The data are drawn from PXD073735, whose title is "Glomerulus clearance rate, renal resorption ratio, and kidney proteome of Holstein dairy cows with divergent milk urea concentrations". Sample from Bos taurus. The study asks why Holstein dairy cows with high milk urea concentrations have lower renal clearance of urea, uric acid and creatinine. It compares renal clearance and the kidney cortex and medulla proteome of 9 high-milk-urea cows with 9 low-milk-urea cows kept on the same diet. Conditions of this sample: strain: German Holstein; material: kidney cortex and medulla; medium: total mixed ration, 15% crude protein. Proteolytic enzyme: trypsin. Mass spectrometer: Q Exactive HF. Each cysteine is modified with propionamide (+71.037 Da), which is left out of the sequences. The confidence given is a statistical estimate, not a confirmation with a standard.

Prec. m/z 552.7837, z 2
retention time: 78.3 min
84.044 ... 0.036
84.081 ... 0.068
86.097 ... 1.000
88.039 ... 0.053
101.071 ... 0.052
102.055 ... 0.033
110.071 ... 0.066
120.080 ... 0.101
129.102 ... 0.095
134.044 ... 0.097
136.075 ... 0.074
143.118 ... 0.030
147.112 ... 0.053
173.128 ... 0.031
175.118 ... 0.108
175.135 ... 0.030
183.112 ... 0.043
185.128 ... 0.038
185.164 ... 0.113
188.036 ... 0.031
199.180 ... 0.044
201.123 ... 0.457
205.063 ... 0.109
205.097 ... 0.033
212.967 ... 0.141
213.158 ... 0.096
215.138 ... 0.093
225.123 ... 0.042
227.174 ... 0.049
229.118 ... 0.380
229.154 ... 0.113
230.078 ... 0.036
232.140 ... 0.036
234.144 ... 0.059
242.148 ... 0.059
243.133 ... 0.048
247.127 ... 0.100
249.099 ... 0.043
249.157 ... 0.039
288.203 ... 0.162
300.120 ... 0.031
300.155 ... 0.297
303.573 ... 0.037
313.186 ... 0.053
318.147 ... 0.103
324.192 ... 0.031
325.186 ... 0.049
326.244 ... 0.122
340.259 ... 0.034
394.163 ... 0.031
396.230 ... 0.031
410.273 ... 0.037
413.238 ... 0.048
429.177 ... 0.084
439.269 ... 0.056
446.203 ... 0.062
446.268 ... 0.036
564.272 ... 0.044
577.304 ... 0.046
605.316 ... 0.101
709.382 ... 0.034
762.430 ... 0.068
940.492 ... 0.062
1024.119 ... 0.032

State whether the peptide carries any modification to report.
Yes. Reportable: oxidation on M8.

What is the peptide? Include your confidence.
DLAIQLGM(+15.99)LD (confident)

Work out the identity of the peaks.
86.097: immonium L/I | 201.123: a2 | 229.118: b2 | 300.155: b3 | 205.063: GM(+15.99) internal | 318.147: LGM(+15.99) internal | 247.127: y2 | 134.044: y1 | 446.203: QLGM(+15.99) internal | 242.148: IQ internal | 88.039: a1 | 313.186: AIQ internal | 101.071: immonium Q | 413.238: b4 | 564.272: y5 | 185.128: LA internal | 84.044: immonium Q-NH3 | 394.163: y3